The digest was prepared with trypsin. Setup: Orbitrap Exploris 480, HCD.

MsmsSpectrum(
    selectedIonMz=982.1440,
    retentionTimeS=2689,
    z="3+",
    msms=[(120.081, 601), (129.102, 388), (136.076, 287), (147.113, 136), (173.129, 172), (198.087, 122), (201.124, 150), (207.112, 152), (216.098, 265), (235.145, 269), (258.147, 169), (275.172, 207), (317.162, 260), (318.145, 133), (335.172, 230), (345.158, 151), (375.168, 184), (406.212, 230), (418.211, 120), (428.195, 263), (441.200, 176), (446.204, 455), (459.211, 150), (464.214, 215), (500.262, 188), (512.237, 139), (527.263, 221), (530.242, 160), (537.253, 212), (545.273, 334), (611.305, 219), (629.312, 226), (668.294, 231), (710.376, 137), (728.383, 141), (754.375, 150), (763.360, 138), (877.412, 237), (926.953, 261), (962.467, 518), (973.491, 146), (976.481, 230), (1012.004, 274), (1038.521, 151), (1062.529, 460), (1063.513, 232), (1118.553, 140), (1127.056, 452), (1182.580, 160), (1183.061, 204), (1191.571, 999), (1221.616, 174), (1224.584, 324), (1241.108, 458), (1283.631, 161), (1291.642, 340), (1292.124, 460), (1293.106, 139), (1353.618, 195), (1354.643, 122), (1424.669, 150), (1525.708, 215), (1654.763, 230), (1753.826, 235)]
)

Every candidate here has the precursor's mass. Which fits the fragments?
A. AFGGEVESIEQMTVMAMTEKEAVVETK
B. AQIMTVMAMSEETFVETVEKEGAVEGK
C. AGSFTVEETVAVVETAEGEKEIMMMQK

Option: C; peptide: AGSFTVEETVAVVETAEGEKEIMMMQK. The number of matched b and y ions is 1 for A, 2 for B and 23 for C.

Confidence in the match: 0.99
Fragment assignments:
Imm-F: 120.08
y17++: 962.47
y19++: 1062.53
y22++: 1241.11
b5-H2O: 446.20
y20++: 1127.06
y1-H2O: 129.10
y23++: 1291.64
b6-H2O: 545.27
y10: 1224.58
y18++: 1012.00
b3: 216.10
y16++: 926.95
y15++: 877.41
y15: 1753.83
y5: 668.29
parent-NH3+++: 976.48
y3: 406.21
y14: 1654.76
b5: 464.21
y13: 1525.71
y4: 537.25
y2: 275.17
y21-NH3++: 1183.06
y11: 1353.62
int(TV-CO): 173.13
y2-NH3: 258.15
y21-H2O++: 1182.58
b4-H2O: 345.16
y8: 1038.52
y12: 1424.67
int(TV): 201.12
int(TVEE): 459.21
y13++: 763.36
y1: 147.11
b3-H2O: 198.09